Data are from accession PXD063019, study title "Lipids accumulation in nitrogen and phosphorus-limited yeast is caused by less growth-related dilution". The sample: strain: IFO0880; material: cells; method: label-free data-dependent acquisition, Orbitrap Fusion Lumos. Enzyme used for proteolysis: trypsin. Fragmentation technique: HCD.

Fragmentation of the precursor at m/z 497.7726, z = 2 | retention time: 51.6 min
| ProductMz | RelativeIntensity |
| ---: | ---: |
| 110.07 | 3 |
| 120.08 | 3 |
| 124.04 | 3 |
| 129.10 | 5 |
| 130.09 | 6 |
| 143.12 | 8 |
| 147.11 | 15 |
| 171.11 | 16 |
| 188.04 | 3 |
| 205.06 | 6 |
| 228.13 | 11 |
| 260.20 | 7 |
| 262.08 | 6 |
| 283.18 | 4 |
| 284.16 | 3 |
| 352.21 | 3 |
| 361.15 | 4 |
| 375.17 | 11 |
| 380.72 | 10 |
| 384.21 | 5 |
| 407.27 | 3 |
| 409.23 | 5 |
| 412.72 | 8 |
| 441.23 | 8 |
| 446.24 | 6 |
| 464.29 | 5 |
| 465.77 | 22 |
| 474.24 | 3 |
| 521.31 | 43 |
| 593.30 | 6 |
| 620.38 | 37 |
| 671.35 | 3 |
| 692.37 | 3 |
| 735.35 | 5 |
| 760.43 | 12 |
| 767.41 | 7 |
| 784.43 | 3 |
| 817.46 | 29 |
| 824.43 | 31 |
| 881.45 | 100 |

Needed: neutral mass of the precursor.
993.531 Da = 2 × (m/z − 1.00728).

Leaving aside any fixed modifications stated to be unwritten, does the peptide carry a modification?
Yes, the peptide carries oxidation on M4.

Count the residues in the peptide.
A total of 10 residues.

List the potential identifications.
LGGM[Oxidation]VGGFLK [secure, 99%]

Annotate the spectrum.
120.08 imm. F | 129.10 y1-18 | 130.09 y1-17 | 143.12 a2 | 147.11 y1 | 171.11 b2 | 205.06 internal GM[Oxidation] | 228.13 b3 | 260.20 y2 | 262.08 internal GGM[Oxidation] | 352.21 y7-64^2 | 361.15 internal GGM[Oxidation]V | 375.17 b4 | 380.72 y8-64^2 | 384.21 y7^2 | 407.27 y3 | 409.23 y9-64^2 | 412.72 y8^2 | 441.23 y9^2 | 446.24 a5 | 464.29 y4 | 465.77 p-64^2 | 474.24 b5 | 521.31 y5 | 620.38 y6 | 671.35 b8-64 | 735.35 b8 | 760.43 y8-64 | 767.41 y7 | 784.43 b9-64 | 817.46 y9-64 | 824.43 y8 | 881.45 y9

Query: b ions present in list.
b2, b3, b4, b5 and b8.

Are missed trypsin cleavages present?
Missed sites: 0.